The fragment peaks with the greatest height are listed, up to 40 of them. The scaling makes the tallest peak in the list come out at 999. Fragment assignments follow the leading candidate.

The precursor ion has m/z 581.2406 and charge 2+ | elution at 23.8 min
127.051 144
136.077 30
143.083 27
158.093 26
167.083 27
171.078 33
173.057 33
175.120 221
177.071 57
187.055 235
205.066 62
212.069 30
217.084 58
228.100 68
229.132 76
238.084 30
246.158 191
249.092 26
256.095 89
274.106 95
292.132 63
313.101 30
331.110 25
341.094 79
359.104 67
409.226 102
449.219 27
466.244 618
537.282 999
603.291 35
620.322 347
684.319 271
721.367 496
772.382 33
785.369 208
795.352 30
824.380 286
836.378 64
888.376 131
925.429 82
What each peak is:
ion	m/z
y1	175.120
y2	246.158
y3	409.226
y4	466.244
y5	537.282
y6	684.319
y7	785.369
b2	217.084
y1-NH3	158.093
y2-NH3	229.132
y4-NH3	449.219
y6-CH4SO	620.322
y7-CH4SO	721.367
b3-H2O	359.104
int(TM(ox))	249.092
int(AGY)	292.132
Imm-Y	136.077
Assignment: DTC(cam)TM(ox)AGYAR [near certain]
Formula: C45H72N14O18S2; Theoretical neutral mass: 1160.4590 Da; Taxon: Homo sapiens; Precursor neutral mass: 1160.467 Da; Order not fixed by the main ion series: D1-T2

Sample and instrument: Organism: Homo sapiens. Fragmentation: HCD.